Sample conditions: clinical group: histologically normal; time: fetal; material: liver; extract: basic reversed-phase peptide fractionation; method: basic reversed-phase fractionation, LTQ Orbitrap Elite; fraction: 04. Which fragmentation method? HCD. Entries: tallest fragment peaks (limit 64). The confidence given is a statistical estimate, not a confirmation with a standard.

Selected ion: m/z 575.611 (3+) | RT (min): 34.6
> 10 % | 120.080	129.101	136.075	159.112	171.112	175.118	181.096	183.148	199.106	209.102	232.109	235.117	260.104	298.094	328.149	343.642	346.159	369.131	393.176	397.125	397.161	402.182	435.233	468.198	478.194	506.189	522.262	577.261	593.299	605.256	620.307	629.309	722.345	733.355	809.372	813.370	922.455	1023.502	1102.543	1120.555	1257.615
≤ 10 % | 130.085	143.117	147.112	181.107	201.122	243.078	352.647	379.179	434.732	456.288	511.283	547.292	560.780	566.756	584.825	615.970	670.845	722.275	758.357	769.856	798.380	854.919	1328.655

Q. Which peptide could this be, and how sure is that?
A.
  VC(cam)HAHPTLSEAFREA	0.99

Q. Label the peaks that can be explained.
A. 120.080 Imm-F | 171.112 internal PT-CO | 181.096 internal PT-H2O | 181.107 internal HA-CO | 199.106 internal PT | 201.122 internal LS | 209.102 internal HA | 232.109 a2 | 235.117 internal HP | 260.104 b2 | 298.094 internal C(cam)H | 346.159 internal HAH | 369.131 internal C(cam)HA | 393.176 b7-H2O²⁺ | 397.161 b3 | 402.182 b7²⁺ | 468.198 b4 | 506.189 internal C(cam)HAH | 522.262 y4 | 560.780 y10²⁺ | 566.756 b10²⁺ | 577.261 a5 | 593.299 y5 | 605.256 b5 | 620.307 y11-H2O²⁺ | 629.309 y11²⁺ | 722.345 y6 | 733.355 y13²⁺ | 809.372 y7 | 813.370 y14²⁺ | 922.455 y8 | 1023.502 y9 | 1102.543 y10-H2O | 1120.555 y10 | 1257.615 y11 | 1328.655 y12

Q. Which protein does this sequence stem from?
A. Dihydrolipoyl dehydrogenase, mitochondrial (DLD, P09622), residues 483 to 497.

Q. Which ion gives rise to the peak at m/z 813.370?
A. The m/z 813.370 peak is y14²⁺, meaning the last 14 residues (CHAHPTLSEAFREA), charge 2+.